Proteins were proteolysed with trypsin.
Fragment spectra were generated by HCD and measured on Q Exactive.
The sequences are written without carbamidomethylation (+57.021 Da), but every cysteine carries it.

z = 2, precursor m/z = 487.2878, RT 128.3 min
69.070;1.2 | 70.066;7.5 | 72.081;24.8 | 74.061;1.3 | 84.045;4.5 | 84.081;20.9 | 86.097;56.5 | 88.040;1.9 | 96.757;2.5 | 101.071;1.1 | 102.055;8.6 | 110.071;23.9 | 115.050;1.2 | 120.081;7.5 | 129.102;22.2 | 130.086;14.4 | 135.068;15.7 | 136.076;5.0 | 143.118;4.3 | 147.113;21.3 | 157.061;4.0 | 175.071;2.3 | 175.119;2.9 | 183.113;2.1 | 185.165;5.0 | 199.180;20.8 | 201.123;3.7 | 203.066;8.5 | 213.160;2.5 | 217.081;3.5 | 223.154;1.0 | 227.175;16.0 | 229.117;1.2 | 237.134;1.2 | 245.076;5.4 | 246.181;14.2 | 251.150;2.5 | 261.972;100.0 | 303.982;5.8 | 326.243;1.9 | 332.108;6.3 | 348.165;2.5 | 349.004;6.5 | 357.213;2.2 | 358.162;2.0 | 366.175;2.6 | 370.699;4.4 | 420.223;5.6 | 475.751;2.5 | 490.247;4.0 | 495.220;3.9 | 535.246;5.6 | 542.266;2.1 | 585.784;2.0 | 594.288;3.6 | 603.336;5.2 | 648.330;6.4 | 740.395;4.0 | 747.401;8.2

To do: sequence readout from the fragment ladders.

The precursor ion at m/z 487.2878 carries charge 2+, so its neutral mass is 972.561 Da.

For the y series, read from the C-terminus and start from water plus a proton (19.018):
y1 175.119: +156.101 = R
y 420.223: +245.104 = a stretch of undetermined residues
y 535.246: +115.023 = D
y 648.330: +113.084 = L/I
y 747.401: +99.071 = V
Last y ion to whole peptide (MH+): 226.17 = a mass that would fit L/I + L/I

b ladder, starting at 1.007 for a proton, read from the N-terminus:
b2 227.175: +226.168 = a mass that would fit L/I + L/I
b3 326.243: +99.068 = V

These steps get as far as [226.168]VLD[245.104]R, leaving the gaps open. Any L could be I.

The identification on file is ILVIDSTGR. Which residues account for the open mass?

The gap of 226.168 is IL, calculated 226.168.
The gap of 245.104 is STG, calculated 245.101.
Calculated mass 972.560 Da; observed 972.561 Da.

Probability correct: 99%
Identified fragments: {"y1+": 175.119, "y4+": 420.223, "y5+": 535.246, "y6+": 648.330, "y7+": 747.401, "b2+": 227.175, "b3+": 326.243, "a2+": 199.180, "imm. V": 72.081, "imm. T": 74.061, "imm. L/I": 86.097, "imm. D": 88.040}